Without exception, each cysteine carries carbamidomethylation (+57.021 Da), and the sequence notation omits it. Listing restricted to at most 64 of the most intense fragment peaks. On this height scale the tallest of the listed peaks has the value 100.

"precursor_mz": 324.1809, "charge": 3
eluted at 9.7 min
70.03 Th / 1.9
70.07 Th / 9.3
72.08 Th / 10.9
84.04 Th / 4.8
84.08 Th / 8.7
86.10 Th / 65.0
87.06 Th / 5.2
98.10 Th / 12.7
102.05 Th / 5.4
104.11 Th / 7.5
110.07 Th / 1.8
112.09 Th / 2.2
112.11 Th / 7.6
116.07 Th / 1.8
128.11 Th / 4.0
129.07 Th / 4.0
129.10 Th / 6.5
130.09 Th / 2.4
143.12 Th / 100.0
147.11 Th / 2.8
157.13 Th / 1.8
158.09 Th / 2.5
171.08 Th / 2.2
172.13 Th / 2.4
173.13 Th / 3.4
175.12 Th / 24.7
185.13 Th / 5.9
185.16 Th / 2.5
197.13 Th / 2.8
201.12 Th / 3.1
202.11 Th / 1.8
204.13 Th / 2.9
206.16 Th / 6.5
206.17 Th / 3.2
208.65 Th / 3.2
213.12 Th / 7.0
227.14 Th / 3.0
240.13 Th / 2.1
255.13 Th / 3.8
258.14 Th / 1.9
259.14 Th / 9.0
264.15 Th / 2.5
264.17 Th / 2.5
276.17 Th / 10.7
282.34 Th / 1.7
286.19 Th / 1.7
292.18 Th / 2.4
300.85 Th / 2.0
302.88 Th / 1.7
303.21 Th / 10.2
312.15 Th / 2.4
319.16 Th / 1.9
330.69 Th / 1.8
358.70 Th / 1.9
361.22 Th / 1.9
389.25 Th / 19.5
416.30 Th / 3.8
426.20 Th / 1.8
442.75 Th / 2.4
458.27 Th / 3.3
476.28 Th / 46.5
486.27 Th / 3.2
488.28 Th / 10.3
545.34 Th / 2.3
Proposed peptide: [+26.0157]-LDGNEIKR, probability 0.90
PTMs: an acetaldehyde adduct on the N-terminus | Calculated mass: 969.5243 Da | Precursor mass error: -3.6 ppm | Share of listed intensity explained: 33% | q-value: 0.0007 | Taxon: Mus musculus | Residues the ladder does not order: L1-D2
Assignments: imm. E-18 = 84.04, imm. K-17 = 84.08, imm. L/I = 86.10, imm. N = 87.06, imm. E = 102.05, imm. R-17 = 112.09, a1 = 112.11, y1-17 = 158.09, y1 = 175.12, y3^2 = 208.65, a2 = 227.14, b2 = 255.13, y4-18^2 = 264.17, y2-17 = 286.19, y2 = 303.21, b3 = 312.15, y6^2 = 358.70, y3 = 416.30, b4 = 426.20, y4 = 545.34

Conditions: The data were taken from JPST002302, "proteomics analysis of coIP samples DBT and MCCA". Sample from Mus musculus. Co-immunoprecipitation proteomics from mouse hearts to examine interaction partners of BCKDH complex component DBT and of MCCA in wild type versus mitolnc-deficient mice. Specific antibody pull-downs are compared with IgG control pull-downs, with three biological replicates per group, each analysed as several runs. Conditions of this sample: treatment: anti-MCCA antibody pull-down. Protein digestion was performed with trypsin. MS2 spectra: HCD, acquired on Q Exactive.